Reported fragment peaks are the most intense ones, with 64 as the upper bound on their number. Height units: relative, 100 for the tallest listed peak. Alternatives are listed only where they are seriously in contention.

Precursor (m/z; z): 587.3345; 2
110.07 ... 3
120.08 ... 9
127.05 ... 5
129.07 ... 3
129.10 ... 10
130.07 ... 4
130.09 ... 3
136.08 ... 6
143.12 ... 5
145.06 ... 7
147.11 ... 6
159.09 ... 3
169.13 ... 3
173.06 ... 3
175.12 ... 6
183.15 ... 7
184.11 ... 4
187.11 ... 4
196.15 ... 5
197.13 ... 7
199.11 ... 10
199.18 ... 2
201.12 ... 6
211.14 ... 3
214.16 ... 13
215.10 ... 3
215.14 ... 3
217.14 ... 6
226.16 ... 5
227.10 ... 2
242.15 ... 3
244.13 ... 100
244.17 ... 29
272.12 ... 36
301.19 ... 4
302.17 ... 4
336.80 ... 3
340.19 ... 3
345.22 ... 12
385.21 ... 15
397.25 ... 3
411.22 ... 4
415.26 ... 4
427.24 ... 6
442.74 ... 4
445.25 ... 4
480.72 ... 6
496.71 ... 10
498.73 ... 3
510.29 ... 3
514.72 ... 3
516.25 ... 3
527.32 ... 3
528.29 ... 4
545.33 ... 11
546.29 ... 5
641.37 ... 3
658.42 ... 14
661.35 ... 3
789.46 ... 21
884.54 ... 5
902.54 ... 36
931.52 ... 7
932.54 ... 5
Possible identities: {"D(cam)VLMISLTPK": 0.50, "(cam)-DVLMISLTPK": 0.40}
Measured neutral mass: 1172.654 Da
Identified fragments (first sequence): 129.10 -> y1-18; 130.09 -> y1-17; 145.06 -> a1; 147.11 -> y1; 197.13 -> internal-LT-18; 199.11 -> internal-TP; 201.12 -> internal-IS; 215.14 -> internal-LT; 226.16 -> y2-18; 244.13 -> a2; 244.17 -> y2; 272.12 -> b2; 302.17 -> internal-SLT; 345.22 -> y3; 385.21 -> b3; 415.26 -> internal-ISLT; 445.25 -> internal-LMIS; 516.25 -> b4; 527.32 -> y5-18; 545.33 -> y5; 658.42 -> y6; 789.46 -> y7; 902.54 -> y8

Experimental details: For digestion, trypsin was used. The measurements used Orbitrap Fusion Lumos as the mass spectrometer and HCD for fragmentation.